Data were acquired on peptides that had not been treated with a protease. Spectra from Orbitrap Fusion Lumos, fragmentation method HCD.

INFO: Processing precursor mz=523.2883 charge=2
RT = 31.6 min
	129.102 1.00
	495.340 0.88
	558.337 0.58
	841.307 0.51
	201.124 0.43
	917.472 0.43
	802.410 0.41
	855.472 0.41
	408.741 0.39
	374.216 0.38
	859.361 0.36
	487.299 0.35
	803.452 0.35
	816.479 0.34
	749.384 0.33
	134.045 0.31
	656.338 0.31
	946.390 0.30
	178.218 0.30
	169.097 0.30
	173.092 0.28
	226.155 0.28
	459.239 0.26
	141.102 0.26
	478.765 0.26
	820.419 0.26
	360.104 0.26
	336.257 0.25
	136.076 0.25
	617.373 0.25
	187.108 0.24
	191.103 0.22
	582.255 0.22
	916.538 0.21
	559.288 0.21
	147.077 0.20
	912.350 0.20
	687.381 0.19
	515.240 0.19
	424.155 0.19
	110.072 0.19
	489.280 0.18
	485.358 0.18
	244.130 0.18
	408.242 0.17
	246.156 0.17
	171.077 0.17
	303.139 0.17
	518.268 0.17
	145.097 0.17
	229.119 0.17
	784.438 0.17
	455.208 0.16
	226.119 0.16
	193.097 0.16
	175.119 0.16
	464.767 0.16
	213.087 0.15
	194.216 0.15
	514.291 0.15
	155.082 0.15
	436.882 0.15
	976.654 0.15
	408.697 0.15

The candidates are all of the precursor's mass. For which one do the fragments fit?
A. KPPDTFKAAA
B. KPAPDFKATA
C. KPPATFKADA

B: KPAPDFKATA.

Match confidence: very strong, 99%
Fragment assignments: y2-H2O at 173.092, y2 at 191.103, b2 at 226.155, y3-H2O at 244.130, y9(2+) at 459.239, b9(2+) at 478.765, int(PDFKA) at 559.288, b6 at 656.338, y7 at 749.384, b7 at 784.438, y8-H2O at 802.410, y8 at 820.419, b8 at 855.472, y9 at 917.472